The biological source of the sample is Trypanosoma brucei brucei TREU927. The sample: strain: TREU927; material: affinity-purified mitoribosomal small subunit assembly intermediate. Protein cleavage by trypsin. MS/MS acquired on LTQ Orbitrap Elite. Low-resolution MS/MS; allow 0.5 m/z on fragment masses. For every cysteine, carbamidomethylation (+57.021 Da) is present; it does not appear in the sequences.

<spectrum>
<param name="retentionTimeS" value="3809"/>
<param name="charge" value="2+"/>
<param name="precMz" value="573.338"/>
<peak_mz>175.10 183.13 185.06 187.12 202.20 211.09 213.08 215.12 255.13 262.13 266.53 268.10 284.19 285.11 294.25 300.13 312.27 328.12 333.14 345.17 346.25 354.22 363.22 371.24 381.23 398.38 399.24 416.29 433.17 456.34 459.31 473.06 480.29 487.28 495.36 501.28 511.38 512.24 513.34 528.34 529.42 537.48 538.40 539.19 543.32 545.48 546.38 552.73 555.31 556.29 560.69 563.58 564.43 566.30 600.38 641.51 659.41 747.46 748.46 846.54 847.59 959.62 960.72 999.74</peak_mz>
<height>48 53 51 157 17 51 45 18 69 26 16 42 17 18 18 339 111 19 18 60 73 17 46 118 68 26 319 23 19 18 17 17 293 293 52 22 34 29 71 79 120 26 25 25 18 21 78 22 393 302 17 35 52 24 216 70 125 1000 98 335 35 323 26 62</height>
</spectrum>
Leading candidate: SVLVFLPGWK (high, 99%)
Monoisotopic mass: 1144.6645 Da
Share of listed intensity explained: 65%
Ions assigned:
487.28 → y4
600.38 → y5
747.46 → y6
846.54 → y7
959.62 → y8
480.29 → y8++
187.12 → b2
300.13 → b3
399.24 → b4
546.38 → b5
659.41 → b6
999.74 → b9
381.23 → b4-H2O
528.34 → b5-H2O
641.51 → b6-H2O
371.24 → a4
564.43 → p-H2O++
748.46 → y6 M+1
847.59 → y7 M+1
960.72 → y8 M+1